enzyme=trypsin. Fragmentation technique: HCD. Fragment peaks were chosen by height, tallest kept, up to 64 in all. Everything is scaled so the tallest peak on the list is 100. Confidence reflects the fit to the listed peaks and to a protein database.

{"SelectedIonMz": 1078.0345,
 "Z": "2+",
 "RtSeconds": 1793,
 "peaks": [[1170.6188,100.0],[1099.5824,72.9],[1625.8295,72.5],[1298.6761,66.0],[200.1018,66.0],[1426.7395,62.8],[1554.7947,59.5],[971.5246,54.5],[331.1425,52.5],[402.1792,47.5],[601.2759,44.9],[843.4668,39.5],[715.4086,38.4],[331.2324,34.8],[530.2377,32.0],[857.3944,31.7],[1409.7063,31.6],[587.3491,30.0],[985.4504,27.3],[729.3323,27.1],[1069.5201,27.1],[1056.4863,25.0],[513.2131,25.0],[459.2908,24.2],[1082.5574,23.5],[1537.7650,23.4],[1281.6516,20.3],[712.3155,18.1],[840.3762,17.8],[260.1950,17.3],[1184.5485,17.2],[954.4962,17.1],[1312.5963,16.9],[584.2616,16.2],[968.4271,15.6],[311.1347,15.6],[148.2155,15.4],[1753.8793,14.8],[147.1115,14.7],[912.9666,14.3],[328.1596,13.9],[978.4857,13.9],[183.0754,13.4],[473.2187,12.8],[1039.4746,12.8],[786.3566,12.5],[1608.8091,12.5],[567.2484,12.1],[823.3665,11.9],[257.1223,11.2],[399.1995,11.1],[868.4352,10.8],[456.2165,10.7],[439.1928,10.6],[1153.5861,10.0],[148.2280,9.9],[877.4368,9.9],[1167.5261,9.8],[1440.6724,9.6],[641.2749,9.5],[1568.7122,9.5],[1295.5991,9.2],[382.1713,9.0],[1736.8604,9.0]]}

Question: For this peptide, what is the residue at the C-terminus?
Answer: Lysine, K.

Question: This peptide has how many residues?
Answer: Peptide length = 19 residues.

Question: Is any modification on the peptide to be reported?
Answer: Nope.

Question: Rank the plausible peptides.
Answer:
1. AQMAQAQQQAQQQQQQALK 0.99

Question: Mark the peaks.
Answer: 147.1115 y1, 183.0754 b2-NH3, 200.1018 b2, 257.1223 internal QQ, 260.1950 y2, 328.1596 internal QAQ, 331.1425 b3, 331.2324 y3, 399.1995 internal AQAQ, 402.1792 b4, 456.2165 internal QAQQ, 459.2908 y4, 513.2131 b5-NH3, 530.2377 b5, 587.3491 y5, 601.2759 b6, 715.4086 y6, 729.3323 b7, 843.4668 y7, 857.3944 b8, 912.9666 y16++, 954.4962 y8-NH3, 968.4271 b9-NH3, 971.5246 y8, 978.4857 y17++, 985.4504 b9, 1056.4863 b10, 1069.5201 precursor-NH3++, 1082.5574 y9-NH3, 1099.5824 y9, 1153.5861 y10-NH3, 1167.5261 b11-NH3, 1170.6188 y10, 1184.5485 b11, 1281.6516 y11-NH3, 1298.6761 y11, 1312.5963 b12, 1409.7063 y12-NH3, 1426.7395 y12, 1440.6724 b13, 1537.7650 y13-NH3, 1554.7947 y13, 1568.7122 b14, 1608.8091 y14-NH3, 1625.8295 y14, 1736.8604 y15-NH3, 1753.8793 y15

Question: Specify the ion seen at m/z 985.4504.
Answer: That's b9 at m/z 985.4504, in other words the first 9 residues (AQMAQAQQQ), charge 1+.

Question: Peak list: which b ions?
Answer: b2, b3, b4, b5, b6, b7, b8, b9, b10, b11, b12, b13 and b14.